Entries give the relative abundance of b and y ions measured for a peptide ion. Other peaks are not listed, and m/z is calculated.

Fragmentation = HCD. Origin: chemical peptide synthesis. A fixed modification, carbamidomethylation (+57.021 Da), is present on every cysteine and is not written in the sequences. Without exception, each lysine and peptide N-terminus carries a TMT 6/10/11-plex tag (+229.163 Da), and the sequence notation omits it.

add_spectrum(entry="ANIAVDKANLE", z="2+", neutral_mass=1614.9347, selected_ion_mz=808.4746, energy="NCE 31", ions=[(734.948,1.000,"b10++"),(678.406,0.750,"b9++"),(803.482,0.590,"y5+"),(813.467,0.590,"b6+"),(621.385,0.350,"b8++"),(528.334,0.330,"b3+"),(301.207,0.300,"b1+"),(415.250,0.290,"b2+"),(585.866,0.260,"b7++"),(599.371,0.260,"b4+"),(698.440,0.190,"b5+"),(1088.615,0.170,"y8+"),(918.509,0.130,"y6+"),(1017.578,0.090,"y7+"),(1201.699,0.040,"y9+"),(1315.742,0.040,"y10+"),(261.145,0.010,"y2+")])

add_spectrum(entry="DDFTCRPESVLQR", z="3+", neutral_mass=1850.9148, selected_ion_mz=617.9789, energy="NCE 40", ions=[(175.119,1.000,"y1+"),(460.224,0.640,"b2+"),(828.457,0.520,"y7+"),(345.197,0.350,"b1+"),(602.362,0.260,"y5+"),(607.292,0.230,"b3+"),(669.303,0.220,"b9++"),(696.856,0.220,"y11++"),(625.787,0.160,"b8++"),(708.340,0.130,"b4+"),(731.405,0.130,"y6+"),(754.370,0.130,"y12++"),(718.838,0.120,"b10++"),(303.178,0.100,"y2+"),(512.740,0.100,"b6++"),(416.262,0.090,"y3+"),(775.380,0.080,"b11++"),(839.409,0.070,"b12++"),(868.371,0.060,"b5+"),(515.330,0.050,"y4+"),(572.798,0.040,"y9++"),(414.732,0.030,"y7++"),(492.783,0.030,"y8++")])

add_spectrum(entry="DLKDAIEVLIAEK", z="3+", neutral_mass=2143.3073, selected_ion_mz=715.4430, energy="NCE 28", ions=[(728.445,1.000,"b9++"),(671.903,0.690,"b8++"),(784.987,0.480,"b10++"),(576.355,0.460,"y3+"),(622.369,0.450,"b7++"),(689.440,0.390,"y4+"),(465.787,0.360,"b4++"),(505.318,0.240,"y2+"),(802.524,0.220,"y5+"),(820.505,0.220,"b11++"),(557.847,0.210,"b6++"),(376.276,0.170,"y1+"),(901.592,0.110,"y6+"),(1030.635,0.100,"y7+"),(501.305,0.090,"b5++"),(885.027,0.090,"b12++"),(1214.756,0.080,"y9+"),(900.566,0.070,"y12++"),(345.197,0.030,"b1+"),(1342.798,0.030,"b8+"),(930.566,0.020,"b4+"),(1114.687,0.020,"b6+"),(1143.719,0.020,"y8+"),(1243.730,0.020,"b7+"),(1455.882,0.020,"b9+"),(401.765,0.010,"y5++"),(408.273,0.010,"b3++"),(844.024,0.010,"y11++")])

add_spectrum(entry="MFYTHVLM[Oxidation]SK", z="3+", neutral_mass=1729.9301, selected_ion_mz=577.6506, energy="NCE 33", ions=[(455.228,1.000,"b5++"),(772.390,0.560,"b4+"),(504.762,0.400,"b6++"),(463.308,0.340,"y2+"),(723.427,0.340,"y4+"),(610.343,0.240,"y3+"),(376.276,0.110,"y1+"),(671.342,0.110,"b3+"),(909.449,0.110,"b5+"),(561.304,0.100,"b7++"),(480.281,0.070,"y6++"),(508.279,0.060,"b2+"),(822.496,0.060,"y5+"),(634.822,0.050,"b8++"),(305.675,0.040,"y3++"),(361.211,0.030,"b1+"),(362.217,0.030,"y4++"),(612.336,0.020,"y8++")])

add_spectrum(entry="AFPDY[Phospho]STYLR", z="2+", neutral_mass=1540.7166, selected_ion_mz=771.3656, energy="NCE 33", ions=[(448.276,1.000,"b2+"),(301.207,0.880,"b1+"),(175.119,0.810,"y1+"),(1094.455,0.680,"y8+"),(660.355,0.530,"b4+"),(882.376,0.480,"y6+"),(1241.524,0.380,"y9+"),(1367.612,0.230,"b9+"),(288.203,0.140,"y2+"),(547.731,0.120,"y8++"),(903.385,0.120,"b5+"),(1254.528,0.120,"b8+"),(451.266,0.100,"y3+"),(1091.465,0.100,"b7+"),(621.266,0.080,"y9++"),(552.314,0.050,"y4+"),(990.417,0.050,"b6+"),(639.346,0.040,"y5+")])

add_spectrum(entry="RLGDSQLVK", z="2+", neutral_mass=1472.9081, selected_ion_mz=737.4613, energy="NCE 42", ions=[(671.404,1.000,"b4+"),(376.276,0.800,"y1+"),(803.519,0.430,"y5+"),(386.271,0.340,"b1+"),(475.344,0.250,"y2+"),(588.428,0.170,"y3+"),(1088.651,0.120,"y8+"),(1098.647,0.110,"b8+"),(758.436,0.090,"b5+"),(999.578,0.090,"b7+"),(443.751,0.080,"b6++"),(886.494,0.080,"b6+"),(975.567,0.080,"y7+"),(556.377,0.060,"b3+"),(918.546,0.030,"y6+"),(336.206,0.020,"b4++"),(500.293,0.020,"b7++")])

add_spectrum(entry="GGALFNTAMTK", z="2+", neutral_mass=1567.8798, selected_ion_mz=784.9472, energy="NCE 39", ions=[(415.250,1.000,"b3+"),(528.334,0.830,"b4+"),(376.276,0.540,"y1+"),(477.323,0.490,"y2+"),(789.446,0.410,"b6+"),(675.403,0.380,"b5+"),(608.364,0.370,"y3+"),(344.213,0.290,"b2+"),(679.401,0.260,"y4+"),(961.530,0.240,"b8+"),(890.493,0.230,"b7+"),(894.492,0.200,"y6+"),(780.449,0.190,"y5+"),(287.192,0.180,"b1+"),(1041.560,0.140,"y7+"),(1092.571,0.110,"b9+"),(1154.644,0.040,"y8+"),(1193.619,0.040,"b10+"),(1282.703,0.030,"y10+"),(1225.681,0.020,"y9+"),(521.284,0.010,"y7++")])

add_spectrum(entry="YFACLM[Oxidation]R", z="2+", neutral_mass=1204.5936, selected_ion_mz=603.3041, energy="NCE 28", ions=[(175.119,1.000,"y1+"),(393.234,0.800,"b1+"),(771.370,0.770,"b4+"),(884.454,0.740,"b5+"),(611.339,0.400,"b3+"),(813.375,0.370,"y6+"),(540.302,0.320,"b2+"),(1031.489,0.270,"b6+"),(666.306,0.170,"y5+"),(595.269,0.110,"y4+"),(435.238,0.080,"y3+")])